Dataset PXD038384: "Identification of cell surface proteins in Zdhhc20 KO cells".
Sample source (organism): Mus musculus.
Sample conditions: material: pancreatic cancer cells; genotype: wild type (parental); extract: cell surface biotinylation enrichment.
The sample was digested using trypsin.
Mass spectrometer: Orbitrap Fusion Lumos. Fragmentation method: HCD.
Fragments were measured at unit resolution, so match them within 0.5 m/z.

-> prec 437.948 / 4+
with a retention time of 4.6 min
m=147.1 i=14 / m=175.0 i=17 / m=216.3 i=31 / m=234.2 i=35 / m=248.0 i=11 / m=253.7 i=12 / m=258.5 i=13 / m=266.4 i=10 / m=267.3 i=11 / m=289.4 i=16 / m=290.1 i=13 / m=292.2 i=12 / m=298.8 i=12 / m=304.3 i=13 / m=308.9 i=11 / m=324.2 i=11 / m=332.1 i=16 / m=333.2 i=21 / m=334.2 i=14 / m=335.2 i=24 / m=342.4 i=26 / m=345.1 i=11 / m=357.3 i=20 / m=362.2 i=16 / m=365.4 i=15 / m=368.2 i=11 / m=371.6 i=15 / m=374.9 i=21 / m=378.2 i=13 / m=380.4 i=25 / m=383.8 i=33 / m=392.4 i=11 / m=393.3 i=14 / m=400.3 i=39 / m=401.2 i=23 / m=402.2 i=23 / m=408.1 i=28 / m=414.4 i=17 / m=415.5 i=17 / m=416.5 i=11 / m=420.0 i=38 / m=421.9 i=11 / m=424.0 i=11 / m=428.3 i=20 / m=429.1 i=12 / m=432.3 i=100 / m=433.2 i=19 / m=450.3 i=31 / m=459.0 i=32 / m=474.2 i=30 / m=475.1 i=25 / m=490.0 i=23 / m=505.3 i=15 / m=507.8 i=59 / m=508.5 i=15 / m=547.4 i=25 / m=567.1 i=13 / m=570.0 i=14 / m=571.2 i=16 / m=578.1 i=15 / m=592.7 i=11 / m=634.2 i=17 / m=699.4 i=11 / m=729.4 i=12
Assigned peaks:
  147.1 y1 +K
  234.2 y2 +S
  335.2 y3 +T
  432.3 y4 +P
  547.4 y5 +D
  634.2 y6 +S
  408.1 b4
  298.8 b6++ +ST
  342.4 b7++ +S
  450.3 b9++ +TD
  507.8 b10++ +D
  383.8 b8-H2O++
  433.2 y4 iso1
Suggested sequence: GRGHSTSTDDTSDPTSK 99%
Formula: C67H109N23O32; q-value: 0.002; From protein: Carboxypeptidase D (Cpd, O89001); Order not fixed by the main ion series: G1-H4, S5-T6, T8-D9